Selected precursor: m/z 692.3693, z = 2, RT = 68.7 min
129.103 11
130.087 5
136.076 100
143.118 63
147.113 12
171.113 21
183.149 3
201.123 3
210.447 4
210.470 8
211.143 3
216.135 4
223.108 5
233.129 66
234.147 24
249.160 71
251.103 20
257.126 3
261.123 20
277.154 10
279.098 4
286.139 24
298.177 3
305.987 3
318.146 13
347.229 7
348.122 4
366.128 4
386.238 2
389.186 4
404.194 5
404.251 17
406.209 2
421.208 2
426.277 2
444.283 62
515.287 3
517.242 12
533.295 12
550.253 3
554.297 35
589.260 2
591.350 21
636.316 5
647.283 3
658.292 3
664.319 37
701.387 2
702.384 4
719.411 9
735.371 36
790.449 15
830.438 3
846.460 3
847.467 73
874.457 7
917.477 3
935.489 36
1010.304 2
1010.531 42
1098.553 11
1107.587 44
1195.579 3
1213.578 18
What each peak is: y1-H2O = 129.103, y1-NH3 = 130.087, imm. Y = 136.076, y1 = 147.113, int IP-CO = 183.149, int IS = 201.123, int IP = 211.143, y2-H2O = 216.135, int PY-CO = 233.129, y2 = 234.147, a2 = 249.160, int GAQ = 257.126, int PY = 261.123, b2 = 277.154, int PIS = 298.177, int PYG = 318.146, y3 = 347.229, int PYGA = 389.186, int GAQF = 404.194, y4-H2O = 426.277, y4 = 444.283, int PYGAQ = 517.242, y10^2 = 554.297, y5 = 591.350, y6-NH3 = 702.384, y6 = 719.411, y7 = 790.449, y8-NH3 = 830.438, y8 = 847.467, y9 = 1010.531, y10 = 1107.587
Plausible peptides:
  YIPYGAQFPISK | high
Modified residues: none | Molecular formula: C68H98N14O17 | Error: +0.4 ppm | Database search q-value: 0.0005 | Taxon: Clostridioides difficile

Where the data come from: The origin of the sample is Clostridioides difficile 630. Digestion was done with trypsin. Setup: Q Exactive HF, HCD.